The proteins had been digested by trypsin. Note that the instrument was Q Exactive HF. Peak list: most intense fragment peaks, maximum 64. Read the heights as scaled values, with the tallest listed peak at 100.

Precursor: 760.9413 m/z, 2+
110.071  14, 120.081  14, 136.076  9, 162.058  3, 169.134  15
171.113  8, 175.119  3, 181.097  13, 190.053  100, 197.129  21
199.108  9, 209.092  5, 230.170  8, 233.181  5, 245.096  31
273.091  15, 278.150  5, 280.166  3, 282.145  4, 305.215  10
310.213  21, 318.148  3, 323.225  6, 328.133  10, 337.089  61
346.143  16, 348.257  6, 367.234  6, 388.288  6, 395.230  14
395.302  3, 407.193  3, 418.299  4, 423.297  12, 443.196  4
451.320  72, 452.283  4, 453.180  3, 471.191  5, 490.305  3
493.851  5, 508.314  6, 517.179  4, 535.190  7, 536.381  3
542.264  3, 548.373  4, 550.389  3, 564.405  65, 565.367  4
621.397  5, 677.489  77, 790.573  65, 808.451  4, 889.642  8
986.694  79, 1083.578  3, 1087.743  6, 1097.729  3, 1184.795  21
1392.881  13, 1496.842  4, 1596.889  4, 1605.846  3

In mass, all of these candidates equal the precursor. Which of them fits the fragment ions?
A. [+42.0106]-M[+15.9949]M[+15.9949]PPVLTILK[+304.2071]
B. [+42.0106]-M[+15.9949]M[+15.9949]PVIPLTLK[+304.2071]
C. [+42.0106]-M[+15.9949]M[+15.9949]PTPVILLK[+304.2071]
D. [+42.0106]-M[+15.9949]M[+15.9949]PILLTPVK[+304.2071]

C.

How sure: secure, 99%
Peak assignments: 190.053 (b(1)) | 986.694 (y(6)) | 677.489 (y(3)) | 451.320 (y(1)) | 790.573 (y(4)) | 564.405 (y(2)) | 337.089 (b(2)) | 245.096 (internal M[+15.9949]P) | 197.129 (internal PV) | 310.213 (internal PVI) | 1184.795 (y(8)) | 346.143 (internal M[+15.9949]PT) | 273.091 (b(2)-CH4SO) | 169.134 (internal PV-CO) | 395.230 (internal PTPV) | 181.097 (internal PT-H2O) | 423.297 (internal PVIL) | 328.133 (internal M[+15.9949]PT-H2O) | 305.215 (whole tag) | 199.108 (internal PT) | 171.113 (internal PT-CO) | 889.642 (y(5)) | 535.190 (b(4)) | 1087.743 (y(7)) | 508.314 (internal PTPVI) | 493.851 (y(6)++) | 471.191 (b(4)-CH4SO) | 621.397 (internal PTPVIL) | 517.179 (b(4)-H2O) | 443.196 (internal M[+15.9949]PTP) | 536.381 (internal PVILL) | 162.058 (a(1))